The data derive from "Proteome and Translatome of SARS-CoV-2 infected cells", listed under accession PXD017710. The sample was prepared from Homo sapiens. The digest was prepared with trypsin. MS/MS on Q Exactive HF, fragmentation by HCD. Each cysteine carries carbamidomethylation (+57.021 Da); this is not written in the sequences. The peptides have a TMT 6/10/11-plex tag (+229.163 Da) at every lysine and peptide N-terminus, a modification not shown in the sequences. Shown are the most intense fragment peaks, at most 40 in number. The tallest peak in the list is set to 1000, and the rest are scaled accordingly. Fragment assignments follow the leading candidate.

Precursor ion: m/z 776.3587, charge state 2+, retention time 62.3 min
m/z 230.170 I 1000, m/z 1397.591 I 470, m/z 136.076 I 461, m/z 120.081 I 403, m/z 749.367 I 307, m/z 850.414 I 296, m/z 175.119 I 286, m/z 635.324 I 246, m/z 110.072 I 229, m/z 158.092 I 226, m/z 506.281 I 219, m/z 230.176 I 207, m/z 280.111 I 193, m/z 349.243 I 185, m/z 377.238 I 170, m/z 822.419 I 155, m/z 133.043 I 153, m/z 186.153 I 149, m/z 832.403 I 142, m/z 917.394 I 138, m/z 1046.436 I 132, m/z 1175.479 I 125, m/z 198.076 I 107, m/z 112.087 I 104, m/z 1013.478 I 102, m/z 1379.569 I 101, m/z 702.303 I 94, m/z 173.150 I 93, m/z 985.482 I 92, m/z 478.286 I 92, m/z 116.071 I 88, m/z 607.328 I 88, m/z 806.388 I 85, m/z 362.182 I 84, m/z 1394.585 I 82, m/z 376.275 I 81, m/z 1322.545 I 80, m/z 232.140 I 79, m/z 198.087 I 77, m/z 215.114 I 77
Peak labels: 175.12 y1 | 232.14 y2 | 702.30 y5 | 917.39 y7 | 1046.44 y8 | 1175.48 y9 | 377.24 b1 | 506.28 b2 | 635.32 b3 | 749.37 b4 | 850.41 b5 | 1013.48 b6 | 158.09 y1-NH3 | 215.11 y2-NH3 | 362.18 y3-NH3 | 832.40 b5-H2O | 349.24 a1 | 478.29 a2 | 607.33 a3 | 822.42 a5 | 985.48 a6 | 112.09 Imm-R-NH3 | 120.08 Imm-F | 133.04 Imm-C(cam) | 136.08 Imm-Y | 230.17 cleaved tag
Match: FEENTYCFGR, probability 99%
Modifications: only the fixed ones
Bond coverage: 8 of 9
Source protein: Complex I assembly factor ACAD9, mitochondrial (ACAD9, Q9H845)
Location: 501-510